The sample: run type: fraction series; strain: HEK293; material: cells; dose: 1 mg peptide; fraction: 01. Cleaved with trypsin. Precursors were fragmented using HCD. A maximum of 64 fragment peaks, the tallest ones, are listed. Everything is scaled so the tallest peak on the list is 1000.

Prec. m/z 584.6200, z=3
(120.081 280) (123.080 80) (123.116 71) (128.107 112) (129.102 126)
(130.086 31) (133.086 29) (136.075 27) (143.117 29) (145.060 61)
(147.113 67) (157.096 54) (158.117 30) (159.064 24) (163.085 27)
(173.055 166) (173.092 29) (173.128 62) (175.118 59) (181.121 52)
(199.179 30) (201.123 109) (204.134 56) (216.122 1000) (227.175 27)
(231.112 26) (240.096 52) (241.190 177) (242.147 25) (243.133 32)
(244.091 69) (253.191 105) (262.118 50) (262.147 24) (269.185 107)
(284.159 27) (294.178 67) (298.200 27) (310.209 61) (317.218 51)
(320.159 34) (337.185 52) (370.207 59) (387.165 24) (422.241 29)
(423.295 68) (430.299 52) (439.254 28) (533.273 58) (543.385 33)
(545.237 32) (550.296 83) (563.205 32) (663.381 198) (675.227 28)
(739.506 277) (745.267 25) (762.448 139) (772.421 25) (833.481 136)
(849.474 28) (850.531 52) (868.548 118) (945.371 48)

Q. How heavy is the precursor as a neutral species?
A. Evaluating 3 × (m/z − 1.00728) gives 1750.838 Da.

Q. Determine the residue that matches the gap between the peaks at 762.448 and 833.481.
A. The residue matching the gap of 71.033 is alanine (A), residue mass 71.037.

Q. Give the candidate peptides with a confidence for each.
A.
1) [+43.0058]-EFNEDGALAVLQQFK	0.99

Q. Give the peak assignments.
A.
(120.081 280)[immonium F] (123.080 80)[none] (123.116 71)[none] (128.107 112)[none] (129.102 126)[y1-H2O]
(130.086 31)[y1-NH3] (133.086 29)[none] (136.075 27)[none] (143.117 29)[none] (145.060 61)[a1]
(147.113 67)[y1] (157.096 54)[none] (158.117 30)[none] (159.064 24)[none] (163.085 27)[none]
(173.055 166)[b1] (173.092 29)[none] (173.128 62)[none] (175.118 59)[none] (181.121 52)[none]
(199.179 30)[none] (201.123 109)[none] (204.134 56)[none] (216.122 1000)[none] (227.175 27)[none]
(231.112 26)[none] (240.096 52)[none] (241.190 177)[none] (242.147 25)[int. GAL] (243.133 32)[none]
(244.091 69)[int. DGA] (253.191 105)[none] (262.118 50)[none] (262.147 24)[none] (269.185 107)[none]
(284.159 27)[none] (294.178 67)[y2] (298.200 27)[none] (310.209 61)[none] (317.218 51)[none]
(320.159 34)[none] (337.185 52)[none] (370.207 59)[int. LQQ] (387.165 24)[none] (422.241 29)[y3]
(423.295 68)[none] (430.299 52)[none] (439.254 28)[none] (533.273 58)[y4-NH3] (543.385 33)[none]
(545.237 32)[none] (550.296 83)[y4] (563.205 32)[b4] (663.381 198)[y5] (675.227 28)[none]
(739.506 277)[none] (745.267 25)[none] (762.448 139)[y6] (772.421 25)[none] (833.481 136)[y7]
(849.474 28)[none] (850.531 52)[none] (868.548 118)[none] (945.371 48)[none]

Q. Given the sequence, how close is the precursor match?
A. With a calculated m/z of 584.6248, the error comes to -8.2 ppm.